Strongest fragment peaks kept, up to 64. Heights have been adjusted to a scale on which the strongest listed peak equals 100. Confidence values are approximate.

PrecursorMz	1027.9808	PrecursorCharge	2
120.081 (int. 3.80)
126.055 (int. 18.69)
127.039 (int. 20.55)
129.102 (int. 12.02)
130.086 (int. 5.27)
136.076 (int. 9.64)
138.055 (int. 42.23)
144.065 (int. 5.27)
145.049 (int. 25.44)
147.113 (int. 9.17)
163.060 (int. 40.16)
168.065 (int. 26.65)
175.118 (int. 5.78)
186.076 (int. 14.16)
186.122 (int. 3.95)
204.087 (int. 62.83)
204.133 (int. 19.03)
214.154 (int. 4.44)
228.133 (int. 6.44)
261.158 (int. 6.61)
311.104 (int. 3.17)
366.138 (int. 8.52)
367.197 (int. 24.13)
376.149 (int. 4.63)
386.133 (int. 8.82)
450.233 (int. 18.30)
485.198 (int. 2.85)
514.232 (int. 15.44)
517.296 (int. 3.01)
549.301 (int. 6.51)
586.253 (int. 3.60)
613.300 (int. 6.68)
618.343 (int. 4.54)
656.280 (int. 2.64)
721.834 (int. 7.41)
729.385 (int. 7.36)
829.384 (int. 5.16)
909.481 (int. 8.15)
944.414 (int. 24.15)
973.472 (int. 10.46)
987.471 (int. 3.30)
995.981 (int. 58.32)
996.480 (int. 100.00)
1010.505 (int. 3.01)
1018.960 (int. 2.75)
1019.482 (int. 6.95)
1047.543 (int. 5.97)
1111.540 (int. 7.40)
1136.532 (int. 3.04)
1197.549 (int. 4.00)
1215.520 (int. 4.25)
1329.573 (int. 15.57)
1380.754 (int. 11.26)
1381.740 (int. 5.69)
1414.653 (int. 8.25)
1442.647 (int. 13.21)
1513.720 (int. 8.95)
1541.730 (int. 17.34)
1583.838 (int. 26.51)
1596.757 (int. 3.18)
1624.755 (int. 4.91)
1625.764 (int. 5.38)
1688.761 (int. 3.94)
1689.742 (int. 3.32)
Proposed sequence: C(pyrocam)IEVTSRDPSSNIVM(ox)YGK [moderate]
Precursor neutral mass: 2053.947 Da
Peaks accounted for: y1-H2O = 129.102 | y1-NH3 = 130.086 | imm(Y) = 136.076 | y1 = 147.113 | y2-H2O = 186.122 | y2 = 204.133 | y3 = 367.197 | b3 = 386.133 | y4-CH4SO = 450.233 | y4 = 514.232 | y5-CH4SO = 549.301 | b5 = 586.253 | y5 = 613.300 | b12-H2O++ = 656.280 | b13++ = 721.834 | b7 = 829.384 | b8 = 944.414 | precursor-CH4SO++ = 995.981 | y9-H2O = 996.480 | precursor-H2O++ = 1018.960 | y10-CH4SO = 1047.543 | y10 = 1111.540 | b11 = 1215.520 | b12 = 1329.573 | a13 = 1414.653 | b13 = 1442.647 | a14 = 1513.720 | b14 = 1541.730 | b15-CH4SO = 1624.755 | b15-CH4SO 13C = 1625.764 | b15 = 1688.761

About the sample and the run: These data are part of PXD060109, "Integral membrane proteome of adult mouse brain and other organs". The sample derives from Mus musculus. Recorded for this sample: genotype: wild type; material: intestine; extract: integral membrane fraction (carbonate-extracted); time: adult. Proteolysis: trypsin.